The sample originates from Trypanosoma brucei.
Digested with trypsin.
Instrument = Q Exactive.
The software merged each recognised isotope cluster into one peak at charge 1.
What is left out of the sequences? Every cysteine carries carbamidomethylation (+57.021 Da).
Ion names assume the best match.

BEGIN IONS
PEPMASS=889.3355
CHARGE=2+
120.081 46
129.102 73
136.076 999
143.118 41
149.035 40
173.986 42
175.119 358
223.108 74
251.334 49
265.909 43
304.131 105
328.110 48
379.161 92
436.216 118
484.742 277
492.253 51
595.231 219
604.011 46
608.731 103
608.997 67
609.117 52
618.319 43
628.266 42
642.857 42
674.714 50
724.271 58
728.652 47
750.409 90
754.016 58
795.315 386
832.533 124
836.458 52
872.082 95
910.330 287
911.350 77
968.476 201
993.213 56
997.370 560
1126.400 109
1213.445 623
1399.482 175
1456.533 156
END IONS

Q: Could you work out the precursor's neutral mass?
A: 1776.656 Da. Working: subtract the proton mass 1.00728 from the m/z, then multiply by 2.

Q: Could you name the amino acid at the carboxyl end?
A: It is arginine (R).

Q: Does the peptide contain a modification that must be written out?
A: No, none.

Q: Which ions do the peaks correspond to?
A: 175.119 y1 +R, 595.231 y4 +CME, 724.271 y5 +E, 795.315 y6 +A, 910.330 y7 +D, 997.370 y8 +S, 1126.400 y9 +E, 1213.445 y10 +S, 1456.533 y13 +GGE, 379.161 b4, 304.131 b3-H2O, 136.076 imm Y

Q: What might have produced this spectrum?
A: ASYGGESESDAECMER, 0.99